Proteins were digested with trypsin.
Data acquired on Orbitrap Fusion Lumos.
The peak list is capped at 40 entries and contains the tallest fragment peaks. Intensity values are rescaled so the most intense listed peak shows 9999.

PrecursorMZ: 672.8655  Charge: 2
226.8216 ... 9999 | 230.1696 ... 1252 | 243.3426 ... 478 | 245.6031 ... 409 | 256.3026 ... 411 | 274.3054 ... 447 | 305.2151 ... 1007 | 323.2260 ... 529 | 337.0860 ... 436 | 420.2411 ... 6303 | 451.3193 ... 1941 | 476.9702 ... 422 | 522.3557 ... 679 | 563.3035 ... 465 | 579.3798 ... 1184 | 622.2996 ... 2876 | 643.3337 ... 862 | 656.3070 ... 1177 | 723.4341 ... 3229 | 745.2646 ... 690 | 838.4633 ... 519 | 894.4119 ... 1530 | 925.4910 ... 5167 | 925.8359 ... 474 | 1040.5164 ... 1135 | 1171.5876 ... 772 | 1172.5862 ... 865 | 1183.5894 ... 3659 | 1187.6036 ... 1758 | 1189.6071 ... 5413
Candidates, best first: {"[TMTpro]-N[Deamidated]SDGSGAK[TMTpro]": "near certain"}
Modified residues: a TMTpro tag on the N-terminus, deamidation on N1 and a TMTpro tag on K8 | Elemental formula: C43[13C]14H95N11[15N]4O21 | Monoisotopic mass: 1343.7178 Da | Explained intensity: 44% | From protein: Uncharacterized protein (Bd0498, Q6MQH0) | Residues: 593-600 | Neutral mass: 1343.716 Da
Interpreted peaks: y(1) = 451.32, y(2) = 522.36, y(3) = 579.38, y(5) = 723.43, y(6) = 838.46, y(7) = 925.49, b(1) = 420.24, b(3) = 622.30, b(7) = 894.41, tag ion = 305.22